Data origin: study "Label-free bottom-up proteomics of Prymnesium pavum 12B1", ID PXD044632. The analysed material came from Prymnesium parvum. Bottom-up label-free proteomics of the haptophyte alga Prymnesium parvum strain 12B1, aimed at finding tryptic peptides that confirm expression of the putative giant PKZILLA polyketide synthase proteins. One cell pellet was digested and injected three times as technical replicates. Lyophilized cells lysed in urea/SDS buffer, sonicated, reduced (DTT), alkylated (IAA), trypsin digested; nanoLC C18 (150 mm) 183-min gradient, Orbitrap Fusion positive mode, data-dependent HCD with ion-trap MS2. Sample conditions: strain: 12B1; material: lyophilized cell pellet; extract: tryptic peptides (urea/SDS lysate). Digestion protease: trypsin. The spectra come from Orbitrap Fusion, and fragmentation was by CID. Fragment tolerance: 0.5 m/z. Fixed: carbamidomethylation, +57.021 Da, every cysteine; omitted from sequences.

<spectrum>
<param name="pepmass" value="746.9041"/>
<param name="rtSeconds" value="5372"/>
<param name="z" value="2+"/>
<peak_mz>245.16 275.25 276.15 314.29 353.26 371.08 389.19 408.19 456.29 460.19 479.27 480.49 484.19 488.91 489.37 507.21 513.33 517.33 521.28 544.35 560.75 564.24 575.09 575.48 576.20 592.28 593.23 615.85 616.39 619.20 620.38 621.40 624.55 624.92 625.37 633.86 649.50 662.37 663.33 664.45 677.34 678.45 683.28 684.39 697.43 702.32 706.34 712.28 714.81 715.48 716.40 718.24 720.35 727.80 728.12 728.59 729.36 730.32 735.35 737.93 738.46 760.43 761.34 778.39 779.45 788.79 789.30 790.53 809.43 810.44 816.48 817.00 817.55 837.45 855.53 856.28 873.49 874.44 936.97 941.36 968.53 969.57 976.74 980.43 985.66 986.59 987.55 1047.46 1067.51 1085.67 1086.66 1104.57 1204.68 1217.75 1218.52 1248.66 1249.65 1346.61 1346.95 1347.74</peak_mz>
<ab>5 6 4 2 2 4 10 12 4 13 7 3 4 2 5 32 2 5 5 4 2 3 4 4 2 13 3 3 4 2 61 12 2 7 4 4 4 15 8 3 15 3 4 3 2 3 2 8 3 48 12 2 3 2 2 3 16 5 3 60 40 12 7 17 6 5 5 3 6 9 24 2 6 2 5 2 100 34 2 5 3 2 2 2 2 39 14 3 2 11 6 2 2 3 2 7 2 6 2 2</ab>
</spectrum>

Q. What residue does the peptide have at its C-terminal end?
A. K, lysine.

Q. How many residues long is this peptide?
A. Length: 13 residues.

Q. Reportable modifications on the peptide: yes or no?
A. No, there is none to report.

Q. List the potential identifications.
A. LMYVLGTPTQLEK (0.99)

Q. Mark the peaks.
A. b2 = 245.16; y2 = 276.15; y3 = 389.19; b3 = 408.19; a4 = 479.27; b4-H2O = 489.37; b4 = 507.21; y4 = 517.33; a5 = 592.28; b5 = 620.38; b5 iso1 = 621.40; b6 = 677.34; b6 iso1 = 678.45; y6-H2O = 697.43; y6 = 715.48; y6 iso1 = 716.40; p-H2O^2 = 737.93; b7-H2O = 760.43; b7-H2O iso1 = 761.34; b7 = 778.39; b7 iso1 = 779.45; y7 = 816.48; y8-H2O = 855.53; y8 = 873.49; y8 iso1 = 874.44; y9-H2O = 968.53; y9 = 986.59; y9 iso1 = 987.55; y10 = 1085.67; b10 = 1104.57; b11 = 1217.75; y11 = 1248.66; y11 iso1 = 1249.65

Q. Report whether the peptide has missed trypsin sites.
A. It has none.

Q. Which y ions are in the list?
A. y2, y3, y4, y6, y7, y8, y9, y10 and y11.

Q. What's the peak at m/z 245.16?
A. What appears at m/z 245.16 is b2, namely the first 2 residues (LM), charge 1+.

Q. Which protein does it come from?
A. Nucleotidyl transferase domain-containing protein (AB1Y20_005057, A0AB34J3K0), residues 237 to 249.